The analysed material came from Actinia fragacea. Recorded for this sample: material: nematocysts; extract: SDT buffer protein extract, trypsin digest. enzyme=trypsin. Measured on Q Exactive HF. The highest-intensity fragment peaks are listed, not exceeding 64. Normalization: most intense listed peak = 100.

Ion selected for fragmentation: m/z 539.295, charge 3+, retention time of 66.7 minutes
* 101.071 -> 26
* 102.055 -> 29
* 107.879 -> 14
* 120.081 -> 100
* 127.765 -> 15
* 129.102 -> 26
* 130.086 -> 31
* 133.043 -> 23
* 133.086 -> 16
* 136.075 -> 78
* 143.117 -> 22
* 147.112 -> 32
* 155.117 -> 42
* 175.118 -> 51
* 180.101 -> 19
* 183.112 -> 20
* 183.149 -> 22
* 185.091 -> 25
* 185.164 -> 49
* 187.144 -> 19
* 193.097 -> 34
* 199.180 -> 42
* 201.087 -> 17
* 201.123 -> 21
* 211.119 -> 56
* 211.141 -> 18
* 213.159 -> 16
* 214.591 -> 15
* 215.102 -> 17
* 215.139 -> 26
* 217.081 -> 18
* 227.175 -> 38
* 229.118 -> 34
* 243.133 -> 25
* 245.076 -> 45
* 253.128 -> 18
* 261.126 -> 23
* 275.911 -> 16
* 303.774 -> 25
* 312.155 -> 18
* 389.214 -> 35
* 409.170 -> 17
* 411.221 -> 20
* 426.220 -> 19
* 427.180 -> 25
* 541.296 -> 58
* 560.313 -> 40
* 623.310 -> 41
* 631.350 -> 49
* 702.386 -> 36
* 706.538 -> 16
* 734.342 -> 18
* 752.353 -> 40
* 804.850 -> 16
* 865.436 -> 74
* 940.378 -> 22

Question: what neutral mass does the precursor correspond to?
The expression (m/z − 1.00728) × 3 evaluates to 1614.863 Da.

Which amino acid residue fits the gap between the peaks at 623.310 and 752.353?
Observed 129.043, residue mass 129.043, matched to glutamate (E).

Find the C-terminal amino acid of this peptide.
K, lysine.

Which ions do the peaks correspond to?
147.112 y1
389.214 y4
623.310 y6
312.155 y6^2
752.353 y7
865.436 y8
227.175 b2
541.296 b5
129.102 y1-18
130.086 y1-17
201.123 y2-17
734.342 y7-18
199.180 a2
102.055 Imm-E
120.081 Imm-F

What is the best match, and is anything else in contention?
IIEANPLLESFGNAK (firm)

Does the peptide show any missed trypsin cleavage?
No.

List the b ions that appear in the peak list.
b2 and b5.

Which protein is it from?
Unconventional myosin-VI-like isoform X1 (LOC116306798, A0A6P8J413, Actinia tenebrosa), residues 184 to 198.